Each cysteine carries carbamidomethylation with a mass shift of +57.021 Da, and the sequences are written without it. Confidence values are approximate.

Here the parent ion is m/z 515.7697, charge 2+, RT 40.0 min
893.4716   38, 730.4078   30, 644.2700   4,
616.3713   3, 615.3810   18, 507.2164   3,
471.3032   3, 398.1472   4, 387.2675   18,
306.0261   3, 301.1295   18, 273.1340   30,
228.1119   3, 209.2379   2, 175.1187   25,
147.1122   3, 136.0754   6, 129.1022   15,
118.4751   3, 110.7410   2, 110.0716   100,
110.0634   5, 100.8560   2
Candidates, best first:
* HYDLDLVR, probability 0.99
Modifications: none
Molecular formula: C46H71N13O14
Calculated mass: 1029.5243 Da
Mass error: +0.5 ppm
Share of listed intensity explained: 86%
Bond coverage: 5 of 7
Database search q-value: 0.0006
Organism: Homo sapiens
Observed mass: 1029.525 Da
Fragment matches:
893.4716   38 <y7>, 730.4078   30 <y6>, 644.2700   4 <b5>,
616.3713   3 <?>, 615.3810   18 <y5>, 507.2164   3 <?>,
471.3032   3 <?>, 398.1472   4 <b3-H2O>, 387.2675   18 <y3>,
306.0261   3 <?>, 301.1295   18 <b2>, 273.1340   30 <a2>,
228.1119   3 <?>, 209.2379   2 <?>, 175.1187   25 <y1>,
147.1122   3 <?>, 136.0754   6 <immonium Y>, 129.1022   15 <?>,
118.4751   3 <?>, 110.7410   2 <?>, 110.0716   100 <immonium H>,
110.0634   5 <?>, 100.8560   2 <?>

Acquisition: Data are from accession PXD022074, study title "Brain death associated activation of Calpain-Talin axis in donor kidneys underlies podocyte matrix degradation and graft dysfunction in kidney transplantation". The sample derives from Homo sapiens. Biopsies homogenised in RIPA with inhibitors; pools of five per outcome separated by SDS-PAGE, lanes cut into horizontal slices, in-gel reduction, alkylation and trypsin digestion; nano-UHPLC-MS/MS on Q Exactive HF, label-free. The peptides result from digestion with trypsin. For these measurements the instrument was Q Exactive HF.